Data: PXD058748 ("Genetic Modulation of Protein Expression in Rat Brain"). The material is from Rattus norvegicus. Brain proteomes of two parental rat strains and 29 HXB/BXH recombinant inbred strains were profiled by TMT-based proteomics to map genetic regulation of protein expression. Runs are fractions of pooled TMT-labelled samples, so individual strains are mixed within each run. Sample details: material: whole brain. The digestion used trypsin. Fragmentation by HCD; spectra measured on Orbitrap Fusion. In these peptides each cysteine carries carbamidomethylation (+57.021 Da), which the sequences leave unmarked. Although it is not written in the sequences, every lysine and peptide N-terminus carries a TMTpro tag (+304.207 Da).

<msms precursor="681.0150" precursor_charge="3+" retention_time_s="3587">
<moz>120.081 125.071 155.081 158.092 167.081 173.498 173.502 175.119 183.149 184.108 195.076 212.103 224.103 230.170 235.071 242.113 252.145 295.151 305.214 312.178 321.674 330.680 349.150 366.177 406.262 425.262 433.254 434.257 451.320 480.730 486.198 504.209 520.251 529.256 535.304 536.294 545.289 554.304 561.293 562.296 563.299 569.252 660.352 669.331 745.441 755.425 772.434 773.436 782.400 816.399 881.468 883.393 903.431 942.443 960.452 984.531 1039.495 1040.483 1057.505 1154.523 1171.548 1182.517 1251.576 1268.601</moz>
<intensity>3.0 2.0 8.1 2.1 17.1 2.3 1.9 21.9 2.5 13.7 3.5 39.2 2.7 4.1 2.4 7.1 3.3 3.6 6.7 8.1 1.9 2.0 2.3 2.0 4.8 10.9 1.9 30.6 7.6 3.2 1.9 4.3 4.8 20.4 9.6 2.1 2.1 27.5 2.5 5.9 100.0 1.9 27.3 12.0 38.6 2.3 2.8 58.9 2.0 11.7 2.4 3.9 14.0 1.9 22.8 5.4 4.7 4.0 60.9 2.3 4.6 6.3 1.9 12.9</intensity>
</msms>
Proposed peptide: EEPLPNPGSFDELHR, probability 0.99
PTMs: only the fixed ones | Calculated mass: 2040.0237 Da | Error: -0.3 ppm | Matched intensity: 88% | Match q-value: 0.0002 | Order not shown by the fragments: none
Assigned peaks:
120.08 Imm-F
155.08 internal PG
158.09 y1-NH3
175.12 y1
184.11 internal PN-CO
212.10 internal PN
224.10 internal PGS-H2O
242.11 internal PGS
295.15 y2-NH3
305.21 intact tag
312.18 y2
366.18 internal PNPG
406.26 a1
425.26 y3
434.26 b1
480.73 y8++
504.21 internal PGSFD
520.25 y9-H2O++
529.26 y9++
535.30 a2
536.29 y4-H2O
545.29 b2-H2O
554.30 y4
563.30 b2
660.35 b3
669.33 y5
745.44 a4
755.43 b4-H2O
773.44 b4
816.40 y6
903.43 y7
942.44 y8-H2O
960.45 y8
984.53 b6
1039.50 y9-H2O
1040.48 y9-NH3
1057.51 y9
1154.52 y10-NH3
1171.55 y10
1251.58 y11-NH3
1268.60 y11